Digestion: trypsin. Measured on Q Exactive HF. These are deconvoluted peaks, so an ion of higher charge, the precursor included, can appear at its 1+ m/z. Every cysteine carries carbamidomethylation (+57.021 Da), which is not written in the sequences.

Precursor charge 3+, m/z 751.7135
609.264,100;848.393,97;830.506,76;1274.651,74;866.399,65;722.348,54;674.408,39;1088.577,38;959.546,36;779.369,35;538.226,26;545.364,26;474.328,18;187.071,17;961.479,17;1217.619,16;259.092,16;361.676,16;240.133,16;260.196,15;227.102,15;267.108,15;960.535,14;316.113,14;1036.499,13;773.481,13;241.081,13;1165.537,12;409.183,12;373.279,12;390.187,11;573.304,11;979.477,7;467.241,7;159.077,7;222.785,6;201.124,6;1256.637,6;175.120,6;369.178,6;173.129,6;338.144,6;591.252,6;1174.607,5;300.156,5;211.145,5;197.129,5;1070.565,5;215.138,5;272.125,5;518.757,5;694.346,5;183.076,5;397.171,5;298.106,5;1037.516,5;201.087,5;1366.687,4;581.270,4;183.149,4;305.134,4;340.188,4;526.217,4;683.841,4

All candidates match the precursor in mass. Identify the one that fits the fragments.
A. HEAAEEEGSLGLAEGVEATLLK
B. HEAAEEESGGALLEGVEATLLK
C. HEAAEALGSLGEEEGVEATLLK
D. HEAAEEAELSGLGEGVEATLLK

The answer is C, HEAAEALGSLGEEEGVEATLLK. Looking at matched b and y ions, we get 12 for A, 13 for B, 26 for C and 12 for D.

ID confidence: very strong, 99%
Interpreted peaks:
159.08	internal-GE-CO
173.13	internal-SL-CO
183.08	internal-EA-H2O
187.07	internal-GE
197.13	internal-TL-H2O
201.09	internal-EA
201.12	internal-SL
215.14	internal-TL
241.08	internal-EE-H2O
259.09	internal-EE
260.20	y2
267.11	b2
272.13	internal-EAA
300.16	internal-LGE
305.13	b6++
316.11	internal-GEE
338.14	b3
361.68	b7++
373.28	y3
390.19	b8++
409.18	b4
474.33	y4
518.76	b11++
538.23	b5
545.36	y5
581.27	a6
591.25	b6-H2O
609.26	b6
674.41	y6
694.35	a7
722.35	b7
773.48	y7
779.37	b8
830.51	y8
848.39	b9-H2O
866.40	b9
959.55	y9
961.48	b10-H2O
979.48	b10
1036.50	b11
1070.57	y10-H2O
1088.58	y10
1165.54	b12
1217.62	y11
1256.64	y12-H2O
1274.65	y12